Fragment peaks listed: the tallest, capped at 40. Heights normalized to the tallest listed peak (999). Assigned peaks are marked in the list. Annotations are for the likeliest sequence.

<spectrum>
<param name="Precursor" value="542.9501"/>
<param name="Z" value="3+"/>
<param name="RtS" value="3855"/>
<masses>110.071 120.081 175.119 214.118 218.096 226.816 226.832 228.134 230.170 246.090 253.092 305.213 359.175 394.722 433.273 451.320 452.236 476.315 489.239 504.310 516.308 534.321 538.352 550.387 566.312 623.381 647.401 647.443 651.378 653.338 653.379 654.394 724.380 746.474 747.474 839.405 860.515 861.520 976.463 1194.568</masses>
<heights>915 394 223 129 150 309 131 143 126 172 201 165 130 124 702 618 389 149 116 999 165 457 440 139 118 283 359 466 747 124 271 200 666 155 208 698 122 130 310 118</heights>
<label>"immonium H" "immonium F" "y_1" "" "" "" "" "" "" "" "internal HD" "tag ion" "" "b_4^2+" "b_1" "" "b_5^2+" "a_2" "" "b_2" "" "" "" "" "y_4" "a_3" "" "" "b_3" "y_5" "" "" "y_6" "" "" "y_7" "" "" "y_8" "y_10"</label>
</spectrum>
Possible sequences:
1) [TMTpro]-QAFHDASFMLR	high
PTMs: a TMTpro tag on the N-terminus
Molecular formula: C67[13C]7H112N18[15N]2O19S
Matched intensity: 59%
Bonds covered: 8 of 10
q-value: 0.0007
Precursor neutral mass: 1625.828 Da
Order not fixed by the main ion series: F8-L10

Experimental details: Proteins were digested with trypsin. The peptides were measured on Orbitrap Fusion Lumos.